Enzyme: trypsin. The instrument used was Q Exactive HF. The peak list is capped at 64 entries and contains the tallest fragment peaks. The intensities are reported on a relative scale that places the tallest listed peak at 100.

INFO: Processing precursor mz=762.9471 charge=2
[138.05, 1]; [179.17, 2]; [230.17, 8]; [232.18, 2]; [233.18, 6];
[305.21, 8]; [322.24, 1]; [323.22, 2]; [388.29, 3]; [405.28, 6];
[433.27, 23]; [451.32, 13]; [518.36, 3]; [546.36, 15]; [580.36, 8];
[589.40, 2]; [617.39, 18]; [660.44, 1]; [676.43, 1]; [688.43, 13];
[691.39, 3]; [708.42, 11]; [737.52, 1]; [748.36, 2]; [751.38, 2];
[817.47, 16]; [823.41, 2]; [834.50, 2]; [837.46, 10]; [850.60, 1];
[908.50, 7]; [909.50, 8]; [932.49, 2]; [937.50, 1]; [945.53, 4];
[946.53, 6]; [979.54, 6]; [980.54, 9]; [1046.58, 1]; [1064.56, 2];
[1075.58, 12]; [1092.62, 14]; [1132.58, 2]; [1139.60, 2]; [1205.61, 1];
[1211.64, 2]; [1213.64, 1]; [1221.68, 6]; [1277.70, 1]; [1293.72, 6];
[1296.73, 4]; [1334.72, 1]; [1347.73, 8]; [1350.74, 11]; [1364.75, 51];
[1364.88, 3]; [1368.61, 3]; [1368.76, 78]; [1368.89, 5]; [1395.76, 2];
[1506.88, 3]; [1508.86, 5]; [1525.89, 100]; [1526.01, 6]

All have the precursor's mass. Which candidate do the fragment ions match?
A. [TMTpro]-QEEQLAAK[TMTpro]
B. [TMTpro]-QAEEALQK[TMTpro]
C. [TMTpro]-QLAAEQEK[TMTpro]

[TMTpro]-QLAAEQEK[TMTpro] (C).

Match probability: 99%
Fragment matches:
  305.21 tag ion
  405.28 a1
  433.27 b1
  451.32 y1
  518.36 a2
  546.36 b2
  580.36 y2
  589.40 a3
  617.39 b3
  660.44 a4
  688.43 b4
  691.39 y3-NH3
  708.42 y3
  817.47 b5
  837.46 y4
  908.50 y5
  945.53 b6
  979.54 y6
  1092.62 y7